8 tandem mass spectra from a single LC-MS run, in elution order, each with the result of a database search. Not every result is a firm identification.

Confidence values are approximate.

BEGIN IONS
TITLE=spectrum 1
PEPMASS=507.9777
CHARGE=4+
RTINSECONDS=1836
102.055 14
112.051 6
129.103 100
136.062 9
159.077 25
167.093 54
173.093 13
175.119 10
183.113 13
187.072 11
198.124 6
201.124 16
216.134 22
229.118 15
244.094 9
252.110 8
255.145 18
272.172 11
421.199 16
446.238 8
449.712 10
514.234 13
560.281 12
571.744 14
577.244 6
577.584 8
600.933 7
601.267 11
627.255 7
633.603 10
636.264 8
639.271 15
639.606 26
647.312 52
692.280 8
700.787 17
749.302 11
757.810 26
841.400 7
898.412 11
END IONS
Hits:
  IDASKNEEDEGH[Carbamidomethyl]SNSSPR (prob. 90%)
Marked peaks:
y6: 647.312
y17+++ 13C: 639.606
y13++: 757.810
internal AS: 159.077
internal SK: 216.134
y2-NH3: 255.145
y12++: 700.787
a2: 201.124
y7++: 421.199
y17+++: 639.271
b2: 229.118
immonium E: 102.055
y10++: 571.744
y9++: 514.234
y5: 560.281
y13-NH3++: 749.302
internal DA: 187.072
y16+++ 13C: 601.267
y8: 898.412
y2: 272.172
y8++: 449.712
y1: 175.119
internal NE: 244.094
y11++: 636.264
internal GH[Carbamidomethyl]: 252.110
y4: 446.238
y12-NH3++: 692.280
y11-H2O++: 627.255
y16+++: 600.933
y7: 841.400
internal SK-H2O: 198.124
y15+++: 577.244

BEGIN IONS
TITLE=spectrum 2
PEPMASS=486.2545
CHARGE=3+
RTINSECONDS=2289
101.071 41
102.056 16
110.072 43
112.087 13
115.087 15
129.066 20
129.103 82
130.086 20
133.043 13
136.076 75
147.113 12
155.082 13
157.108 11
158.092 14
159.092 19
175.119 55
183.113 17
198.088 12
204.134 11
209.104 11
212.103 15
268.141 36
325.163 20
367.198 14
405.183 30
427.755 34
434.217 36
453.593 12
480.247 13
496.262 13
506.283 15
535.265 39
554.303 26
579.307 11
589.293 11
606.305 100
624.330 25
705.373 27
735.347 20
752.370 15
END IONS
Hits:
  [Carbamidomethyl]-QRPGQQVATC[Carbamidomethyl]VR (prob. 70%)
  anything else (prob. 30%)
Marked peaks:
y5: 606.305
y1: 175.119
immonium Q: 101.071
y4: 535.265
y3: 434.217
y4++: 268.141
y6: 705.373
b5: 624.330
b6-NH3: 735.347
b2-NH3: 325.163
b6: 752.370
a1: 158.092
b4: 496.262
immonium C(cam): 133.043
immonium R-NH3: 112.087
internal PG: 155.082
precursor-H2O+++: 480.247
y1-H2O: 157.108

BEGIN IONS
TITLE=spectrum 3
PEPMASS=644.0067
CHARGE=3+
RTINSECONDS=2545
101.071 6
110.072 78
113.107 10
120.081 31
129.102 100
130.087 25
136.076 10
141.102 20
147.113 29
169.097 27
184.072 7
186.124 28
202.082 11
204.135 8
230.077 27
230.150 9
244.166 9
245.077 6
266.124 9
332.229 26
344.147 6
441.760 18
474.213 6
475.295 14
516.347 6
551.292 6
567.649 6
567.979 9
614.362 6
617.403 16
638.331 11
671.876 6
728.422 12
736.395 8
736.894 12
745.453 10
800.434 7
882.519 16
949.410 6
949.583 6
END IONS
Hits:
  NDTKEDVFVHQTAIK[Carbamidomethyl]K (prob. 75%)
  anything else (prob. 25%)
Marked peaks:
y1-H2O: 129.102
immonium H: 110.072
immonium F: 120.081
y1: 147.113
b2: 230.077
y2: 332.229
y1-NH3: 130.087
y7++: 441.760
y5: 617.403
y7: 882.519
y6-NH3: 728.422
y12++ 13C: 736.894
precursor-NH3+++: 638.331
a2: 202.082
y6: 745.453
y14+++ 13C: 567.979
internal HQ: 266.124
internal TK: 230.150
y12++: 736.395
y13++: 800.434
y10++: 614.362
y4: 516.347
y11++: 671.876
b8: 949.410
immonium Q: 101.071
internal ED: 245.077
internal EDV: 344.147
y14+++: 567.649

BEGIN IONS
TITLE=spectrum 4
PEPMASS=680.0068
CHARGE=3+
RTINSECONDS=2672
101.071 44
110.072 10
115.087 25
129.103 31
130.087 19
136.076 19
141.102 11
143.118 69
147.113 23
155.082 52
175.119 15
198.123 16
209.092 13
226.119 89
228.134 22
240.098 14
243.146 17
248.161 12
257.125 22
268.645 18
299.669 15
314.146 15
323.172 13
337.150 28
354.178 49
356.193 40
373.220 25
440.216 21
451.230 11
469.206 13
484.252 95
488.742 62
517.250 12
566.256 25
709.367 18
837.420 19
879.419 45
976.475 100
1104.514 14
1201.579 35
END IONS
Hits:
  [Carbamidomethyl]-IGQQPQQPGAPPQQDYTK (prob. 75%)
  anything else (prob. 25%)
Marked peaks:
y8: 976.475
b4: 484.252
internal QP: 226.119
a1: 143.118
y8++: 488.742
internal PG: 155.082
internal QQP: 354.178
y7: 879.419
immonium Q: 101.071
b3: 356.193
y11: 1201.579
y1-H2O: 129.103
internal PPQQD: 566.256
y1: 147.113
b2: 228.134
internal QQ: 257.125
y7++: 440.216
y1-NH3: 130.087
immonium Y: 136.076
b7: 837.420
b6: 709.367
internal QP-CO: 198.123
internal GQQ: 314.146
internal PPQ: 323.172
internal PQQD: 469.206
y2: 248.161
internal PQQP: 451.230

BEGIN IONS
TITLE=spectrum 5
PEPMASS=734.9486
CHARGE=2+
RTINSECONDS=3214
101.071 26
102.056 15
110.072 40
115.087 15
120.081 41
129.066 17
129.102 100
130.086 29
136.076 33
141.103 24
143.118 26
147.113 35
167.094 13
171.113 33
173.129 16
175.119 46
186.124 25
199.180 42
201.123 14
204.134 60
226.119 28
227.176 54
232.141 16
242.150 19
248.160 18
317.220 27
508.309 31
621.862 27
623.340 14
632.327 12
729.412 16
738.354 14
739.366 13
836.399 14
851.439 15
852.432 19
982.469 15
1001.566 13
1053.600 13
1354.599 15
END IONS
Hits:
  ILLQSK[Carbamidomethyl]NAGAVIGK (prob. 70%)
  anything else (prob. 30%)
Marked peaks:
y1-H2O: 129.102
y2: 204.134
b2: 227.176
a2: 199.180
y1: 147.113
y1-NH3: 130.086
y3: 317.220
y12++: 621.862
immonium Q: 101.071
y2-H2O: 186.124
y8: 729.412
y10: 1001.566
b10: 1053.600

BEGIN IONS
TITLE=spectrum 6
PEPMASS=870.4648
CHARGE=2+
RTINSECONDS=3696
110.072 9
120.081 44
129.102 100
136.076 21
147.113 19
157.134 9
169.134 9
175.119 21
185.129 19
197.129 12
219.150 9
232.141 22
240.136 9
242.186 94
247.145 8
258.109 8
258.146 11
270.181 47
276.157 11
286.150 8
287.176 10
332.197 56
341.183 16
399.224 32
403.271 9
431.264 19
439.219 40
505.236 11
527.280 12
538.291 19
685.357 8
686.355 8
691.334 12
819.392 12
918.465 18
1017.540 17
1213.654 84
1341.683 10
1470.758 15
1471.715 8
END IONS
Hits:
  [Carbamidomethyl]-VLEQPVVVQSVGTDGR (prob. 65%)
  anything else (prob. 35%)
Marked peaks:
a1: 129.102
a2: 242.186
y12: 1213.654
b2: 270.181
b3: 399.224
y2: 232.141
y1: 175.119
y9: 918.465
y10: 1017.540
y14: 1470.758
internal PV: 197.129
b4: 527.280
y8: 819.392
y7: 691.334
y5: 505.236
internal VGT: 258.146
internal VGT-H2O: 240.136
internal PV-CO: 169.134
internal EQ: 258.109

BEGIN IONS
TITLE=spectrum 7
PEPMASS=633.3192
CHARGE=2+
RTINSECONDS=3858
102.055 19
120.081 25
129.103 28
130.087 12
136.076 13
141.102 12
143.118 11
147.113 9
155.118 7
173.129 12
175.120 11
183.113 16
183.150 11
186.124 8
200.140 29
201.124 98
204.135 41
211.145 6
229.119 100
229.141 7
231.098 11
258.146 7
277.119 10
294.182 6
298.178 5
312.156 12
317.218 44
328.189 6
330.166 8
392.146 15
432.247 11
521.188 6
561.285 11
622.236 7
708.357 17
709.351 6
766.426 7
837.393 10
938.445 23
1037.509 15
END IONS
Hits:
  VEVTEFEDIK[Carbamidomethyl] (prob. 35%)
  VEVTEFED[Carbamidomethyl]IK (prob. 15%)
  anything else (prob. 50%)
Marked peaks for the first candidate:
b2: 229.119
a2: 201.124
y2: 317.218
y1: 204.135
immonium F: 120.081
y7: 938.445
immonium E: 102.055
y5: 708.357
internal FED: 392.146
y8: 1037.509
internal EVT-H2O: 312.156
internal TE: 231.098
y3: 432.247
y4: 561.285
internal EF: 277.119
y6: 837.393
y1-H2O: 186.124
internal EVT: 330.166
b3: 328.189
internal EFED: 521.188

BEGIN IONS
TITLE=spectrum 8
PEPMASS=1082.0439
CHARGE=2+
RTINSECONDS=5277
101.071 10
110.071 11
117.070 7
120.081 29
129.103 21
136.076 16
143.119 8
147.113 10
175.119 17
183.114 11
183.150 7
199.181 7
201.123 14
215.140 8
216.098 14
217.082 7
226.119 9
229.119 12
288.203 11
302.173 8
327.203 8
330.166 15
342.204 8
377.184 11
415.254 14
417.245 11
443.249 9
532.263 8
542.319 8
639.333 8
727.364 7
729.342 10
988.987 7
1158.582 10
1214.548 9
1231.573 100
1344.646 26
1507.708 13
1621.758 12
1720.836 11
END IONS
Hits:
  TN[Deamidated]LIVNYLPQNMTQDELR (prob. 95%)
Marked peaks:
y10: 1231.573
y11: 1344.646
y1: 175.119
immonium Y: 136.076
b3: 330.166
internal N[Deamidated]L-CO: 201.123
a4: 415.254
y12: 1507.708
y13: 1621.758
internal N[Deamidated]L: 229.119
y3: 417.245
y2: 288.203
y14: 1720.836
internal VNY: 377.184
immonium Q: 101.071
internal PQ: 226.119
y10-NH3: 1214.548
b4: 443.249
b6-NH3: 639.333
a3: 302.173
internal IVN: 327.203
internal N[Deamidated]LI: 342.204
b5: 542.319
b2: 217.082

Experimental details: Species listed for the study: Escherichia coli and Homo sapiens. The study presents Orthogonal Organic Phase Separation (OOPS), a method that enriches RNA-binding proteins from the interface of an acid guanidinium-phenol-chloroform extraction, for proteomics. It is applied to human cell lines and E. coli, including UV-crosslinked versus non-crosslinked samples and a cell-cycle arrest model. The sample: strain: HEK-293; material: cells; method: Q Exactive, data-dependent HCD, unlabeled. Enzyme used for proteolysis: trypsin. Fragmentation | HCD.